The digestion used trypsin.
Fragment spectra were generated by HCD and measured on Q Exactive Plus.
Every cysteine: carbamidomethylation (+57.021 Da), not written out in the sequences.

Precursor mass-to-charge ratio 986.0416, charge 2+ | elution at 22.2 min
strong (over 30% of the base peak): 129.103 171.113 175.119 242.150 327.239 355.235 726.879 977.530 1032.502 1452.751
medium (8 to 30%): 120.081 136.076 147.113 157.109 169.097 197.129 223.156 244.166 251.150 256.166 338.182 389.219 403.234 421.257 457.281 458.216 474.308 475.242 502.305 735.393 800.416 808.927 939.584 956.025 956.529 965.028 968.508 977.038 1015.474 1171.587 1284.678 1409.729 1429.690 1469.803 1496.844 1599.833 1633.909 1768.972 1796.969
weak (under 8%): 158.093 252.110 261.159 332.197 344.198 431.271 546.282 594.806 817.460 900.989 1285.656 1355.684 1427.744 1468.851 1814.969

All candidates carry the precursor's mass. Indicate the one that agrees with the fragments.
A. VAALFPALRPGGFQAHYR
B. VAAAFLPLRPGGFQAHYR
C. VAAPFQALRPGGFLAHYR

VAALFPALRPGGFQAHYR, candidate A. Matching the b and y ions to the spectrum gives 18 for A, 14 for B and 11 for C.

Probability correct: 99%
Peaks accounted for:
| m/z | ion |
|---|---|
| 120.081 | immonium F |
| 136.076 | immonium Y |
| 157.109 | y1-H2O |
| 158.093 | y1-NH3 |
| 169.097 | int PA |
| 171.113 | b2 |
| 175.119 | y1 |
| 242.150 | b3 |
| 256.166 | int AAL |
| 261.159 | int LF |
| 327.239 | a4 |
| 332.197 | int ALF |
| 338.182 | y2 |
| 355.235 | b4 |
| 403.234 | int AALF |
| 458.216 | y3-NH3 |
| 474.308 | a5 |
| 475.242 | y3 |
| 502.305 | b5 |
| 546.282 | y4 |
| 594.806 | y10²⁺ |
| 726.879 | y13-NH3²⁺ |
| 735.393 | y13²⁺ |
| 800.416 | y14-NH3²⁺ |
| 808.927 | y14²⁺ |
| 817.460 | b16²⁺ |
| 900.989 | y16²⁺ |
| 939.584 | b9 |
| 977.038 | precursor-H2O²⁺ |
| 977.530 | precursor-NH3²⁺ |
| 1015.474 | y9-NH3 |
| 1032.502 | y9 |
| 1171.587 | y10-NH3 |
| 1452.751 | y13-NH3 |
| 1468.851 | a15 |
| 1496.844 | b15 |
| 1599.833 | y14-NH3 |
| 1633.909 | b16 |
| 1768.972 | a17 |
| 1796.969 | b17 |